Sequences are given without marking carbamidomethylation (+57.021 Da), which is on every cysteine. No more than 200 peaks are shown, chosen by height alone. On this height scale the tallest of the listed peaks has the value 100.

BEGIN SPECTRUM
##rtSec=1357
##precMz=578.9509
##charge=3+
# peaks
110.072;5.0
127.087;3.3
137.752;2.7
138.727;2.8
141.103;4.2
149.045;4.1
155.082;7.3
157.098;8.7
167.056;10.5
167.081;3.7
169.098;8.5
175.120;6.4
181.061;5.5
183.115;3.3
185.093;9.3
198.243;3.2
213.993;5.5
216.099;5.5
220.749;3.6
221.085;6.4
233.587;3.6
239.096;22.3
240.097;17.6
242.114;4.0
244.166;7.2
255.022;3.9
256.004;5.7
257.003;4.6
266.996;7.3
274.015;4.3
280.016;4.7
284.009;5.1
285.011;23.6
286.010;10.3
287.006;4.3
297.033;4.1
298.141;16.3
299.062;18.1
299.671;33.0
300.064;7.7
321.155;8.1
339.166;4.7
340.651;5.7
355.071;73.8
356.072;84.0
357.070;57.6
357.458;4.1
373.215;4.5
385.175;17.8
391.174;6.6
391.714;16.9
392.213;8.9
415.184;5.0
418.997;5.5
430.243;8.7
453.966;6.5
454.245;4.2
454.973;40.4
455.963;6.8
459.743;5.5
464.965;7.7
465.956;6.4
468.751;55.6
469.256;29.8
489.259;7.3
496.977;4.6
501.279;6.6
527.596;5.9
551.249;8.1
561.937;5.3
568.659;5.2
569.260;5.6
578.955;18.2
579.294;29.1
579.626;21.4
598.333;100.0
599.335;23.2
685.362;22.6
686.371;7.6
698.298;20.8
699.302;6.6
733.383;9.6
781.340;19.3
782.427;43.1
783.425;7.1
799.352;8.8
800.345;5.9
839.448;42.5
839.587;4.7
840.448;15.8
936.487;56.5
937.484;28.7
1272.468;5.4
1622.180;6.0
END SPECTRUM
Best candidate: PAESPSETPGPSPAGPTR
P(correct): 99%
Lower-ranked matches: none in contention
PTMs: none | Elemental formula: C73H115N21O28 | Monoisotopic mass: 1733.8220 Da | Precursor mass error: +5.1 ppm | Cleavages seen: 14 of 17 | Stretches of unproven order: P1-A2, P5-S6, P16-T17
Peaks accounted for: 175.120 (y1) | 373.215 (y3) | 430.243 (y4) | 501.279 (y5) | 598.333 (y6) | 299.671 (y6++) | 685.362 (y7) | 782.427 (y8) | 391.714 (y8++) | 839.448 (y9) | 936.487 (y10) | 468.751 (y10++) | 169.098 (b2) | 298.141 (b3) | 385.175 (b4) | 569.260 (b6) | 698.298 (b7) | 799.352 (b8) | 459.743 (y10-H2O++) | 551.249 (b6-H2O) | 781.340 (b8-H2O) | 141.103 (a2) | 578.955 (precursor+++) | 127.087 (internal PG-CO) | 155.082 (internal PG) | 157.098 (internal SP-CO) | 167.081 (internal SP-H2O) | 185.093 (internal SP) | 242.114 (internal GPS) | 339.166 (internal PGPS) | 415.184 (internal PSET) | 392.213 (y8++ 13C) | 469.256 (y10++ 13C) | 579.294 (precursor+++ 13C) | 579.626 (precursor+++ 13C2) | 599.335 (y6 13C) | 686.371 (y7 13C) | 699.302 (b7 13C) | 783.425 (y8 13C) | 840.448 (y9 13C) | 937.484 (y10 13C)

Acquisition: Source organism: Homo sapiens. Peptide fragmentation: HCD.